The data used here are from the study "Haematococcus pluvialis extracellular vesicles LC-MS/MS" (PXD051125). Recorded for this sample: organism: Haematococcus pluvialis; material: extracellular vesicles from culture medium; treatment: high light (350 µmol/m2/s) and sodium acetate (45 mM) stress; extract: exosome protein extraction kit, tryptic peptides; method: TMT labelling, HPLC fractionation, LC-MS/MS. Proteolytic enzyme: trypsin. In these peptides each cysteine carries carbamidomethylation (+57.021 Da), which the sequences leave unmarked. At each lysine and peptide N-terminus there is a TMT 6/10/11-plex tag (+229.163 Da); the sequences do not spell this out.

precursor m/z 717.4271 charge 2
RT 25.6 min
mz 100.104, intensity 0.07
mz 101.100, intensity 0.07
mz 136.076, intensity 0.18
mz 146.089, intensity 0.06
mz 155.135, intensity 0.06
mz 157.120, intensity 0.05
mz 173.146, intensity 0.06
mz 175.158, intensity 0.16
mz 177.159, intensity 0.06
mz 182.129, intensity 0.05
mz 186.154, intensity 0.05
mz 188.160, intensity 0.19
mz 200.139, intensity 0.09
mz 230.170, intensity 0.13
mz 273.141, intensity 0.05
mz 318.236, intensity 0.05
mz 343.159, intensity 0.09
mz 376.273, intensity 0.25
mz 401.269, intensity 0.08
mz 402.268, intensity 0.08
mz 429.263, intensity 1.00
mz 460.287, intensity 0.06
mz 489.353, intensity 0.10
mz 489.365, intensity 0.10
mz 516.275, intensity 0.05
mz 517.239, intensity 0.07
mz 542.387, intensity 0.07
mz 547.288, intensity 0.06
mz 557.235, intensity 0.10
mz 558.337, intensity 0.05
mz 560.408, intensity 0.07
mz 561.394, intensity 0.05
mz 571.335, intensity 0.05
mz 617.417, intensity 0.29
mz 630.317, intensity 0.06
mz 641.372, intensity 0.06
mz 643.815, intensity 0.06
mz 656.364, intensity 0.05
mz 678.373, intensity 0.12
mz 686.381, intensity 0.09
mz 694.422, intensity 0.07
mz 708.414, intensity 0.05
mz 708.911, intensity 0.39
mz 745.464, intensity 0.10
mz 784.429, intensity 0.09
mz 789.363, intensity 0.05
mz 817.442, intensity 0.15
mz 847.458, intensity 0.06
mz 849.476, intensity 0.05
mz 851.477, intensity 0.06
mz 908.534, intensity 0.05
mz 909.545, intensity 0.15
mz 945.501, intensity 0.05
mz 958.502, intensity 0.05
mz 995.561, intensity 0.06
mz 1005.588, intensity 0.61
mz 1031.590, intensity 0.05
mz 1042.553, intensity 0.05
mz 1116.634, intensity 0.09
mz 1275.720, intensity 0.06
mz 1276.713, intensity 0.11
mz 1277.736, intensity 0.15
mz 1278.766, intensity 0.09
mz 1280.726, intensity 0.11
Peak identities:
376.273  y1 +K
489.365  y2 +I
560.408  y3 +A
617.417  y4 +G
745.464  y5 +Q
908.534  y6 +Y
1005.588  y7 +P
429.263  b2 +AQ
817.442  b5 +PYQ
945.501  b7 +GA
542.387  y3-H2O
1116.634  y8-NH3
401.269  a2
708.414  precursor-H2O^2
708.911  precursor-NH3^2
517.239  internal QPYQ
136.076  imm Y
230.170  cleaved tag
Possible sequences:
#1 AQPYQGAIK (near certain, 99%)
Modified residues: only the fixed ones
Mass error: -3.3 ppm
Explained intensity: 52%
Order not shown by the fragments: A1-Q2